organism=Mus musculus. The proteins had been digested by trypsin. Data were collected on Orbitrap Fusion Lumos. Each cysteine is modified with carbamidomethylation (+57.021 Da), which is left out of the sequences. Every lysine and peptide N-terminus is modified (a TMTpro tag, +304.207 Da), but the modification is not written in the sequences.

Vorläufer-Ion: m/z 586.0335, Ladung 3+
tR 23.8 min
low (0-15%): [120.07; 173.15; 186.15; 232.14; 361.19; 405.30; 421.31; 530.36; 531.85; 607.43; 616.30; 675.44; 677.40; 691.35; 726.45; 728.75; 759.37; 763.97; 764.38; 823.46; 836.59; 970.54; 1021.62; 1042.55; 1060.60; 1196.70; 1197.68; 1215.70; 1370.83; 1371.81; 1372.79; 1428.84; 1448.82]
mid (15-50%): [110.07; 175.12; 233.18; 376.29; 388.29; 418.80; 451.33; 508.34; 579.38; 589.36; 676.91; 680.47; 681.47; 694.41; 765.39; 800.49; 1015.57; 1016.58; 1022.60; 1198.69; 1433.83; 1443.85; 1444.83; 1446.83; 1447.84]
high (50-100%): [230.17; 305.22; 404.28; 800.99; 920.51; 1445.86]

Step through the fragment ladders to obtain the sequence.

Since the precursor at m/z 586.0335 has charge 3+, its neutral mass is 1755.079 Da.

y ladder from the C-terminus, baseline water + proton = 19.018:
y1 451.33: +432.31 = K(+304.21)
y2 508.34: +57.01 = G
y3 579.38: +71.04 = A
y4 694.41: +115.03 = D
y5 823.46: +129.05 = E
y6 920.51: +97.05 = P
Delta mass, final y ion to intact peptide (MH+): 835.58 = a mass that would fit K(+304.21) + V, after taking off the terminal +304.21

From the N-terminus, the b series, with one proton (1.007) as its origin:
b1 404.28: +403.27 = V with the terminal +304.21
b2 836.59: +432.31 = K(+304.21)

Record: peptide VKPEDAGK, matched; mass 1755.071 Da, calculated.

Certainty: confident, 99%
Identified fragments: 305.22 cleaved tag, 376.29 a1, 404.28 b1, 418.80 b2^2, 451.33 y1, 508.34 y2, 531.85 b4^2, 579.38 y3, 589.36 b5^2, 676.91 y7^2, 694.41 y4, 823.46 y5, 836.59 b2, 920.51 y6